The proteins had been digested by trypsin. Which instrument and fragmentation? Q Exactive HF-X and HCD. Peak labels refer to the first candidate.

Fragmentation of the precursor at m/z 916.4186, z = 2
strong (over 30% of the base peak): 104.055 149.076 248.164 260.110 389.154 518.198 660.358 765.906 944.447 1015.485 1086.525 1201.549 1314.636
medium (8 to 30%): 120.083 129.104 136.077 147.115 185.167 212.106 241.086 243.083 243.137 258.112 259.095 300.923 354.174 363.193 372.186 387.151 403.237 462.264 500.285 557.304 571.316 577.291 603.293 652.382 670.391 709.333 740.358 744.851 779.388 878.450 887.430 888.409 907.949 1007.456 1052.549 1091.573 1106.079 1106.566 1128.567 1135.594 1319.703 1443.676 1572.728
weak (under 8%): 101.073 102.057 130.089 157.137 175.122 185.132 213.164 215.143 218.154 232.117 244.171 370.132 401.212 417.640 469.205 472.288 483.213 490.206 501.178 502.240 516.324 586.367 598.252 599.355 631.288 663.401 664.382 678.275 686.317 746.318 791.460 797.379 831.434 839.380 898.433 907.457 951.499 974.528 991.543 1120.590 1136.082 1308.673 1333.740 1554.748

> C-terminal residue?
Lysine, K.

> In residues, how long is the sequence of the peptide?
It has 16 residues.

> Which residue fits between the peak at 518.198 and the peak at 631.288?
The observed gap, 113.090, agrees with the residue mass of leucine or isoleucine (L/I), 113.084.

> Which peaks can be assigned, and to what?
101.073 imm Q
102.057 imm E
104.055 imm M
120.083 imm F
129.104 y1-H2O
130.089 y1-NH3
136.077 imm Y
147.115 y1
215.143 internal EL-CO
232.117 a2
241.086 internal EE-H2O
243.083 b2-NH3
243.137 internal EL
248.164 y2
258.112 internal QE
259.095 internal EE
260.110 b2
363.193 y3
389.154 b3
462.264 y4
490.206 a4
501.178 b4-NH3
518.198 b4
577.291 y5
603.293 a5
631.288 b5
740.358 y6
746.318 b6
887.430 y7
944.447 y8
1015.485 y9
1086.525 y10
1201.549 y11
1314.636 y12
1443.676 y13
1572.728 y14

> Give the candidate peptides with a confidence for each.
{"MQEELDAAGFYDVDTK": 0.99}

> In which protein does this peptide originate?
ABC-F family ATP-binding cassette domain-containing protein (KII88_05320, A0AB35FZI7, Leuconostoc gelidum), residues 123 to 138 (shared; other genes: 2).

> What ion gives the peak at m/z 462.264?
The ion y4 gives the peak at m/z 462.264; it corresponds to the last 4 residues (VDTK), charge 1+.

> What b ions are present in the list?
b2, b3, b4, b5 and b6.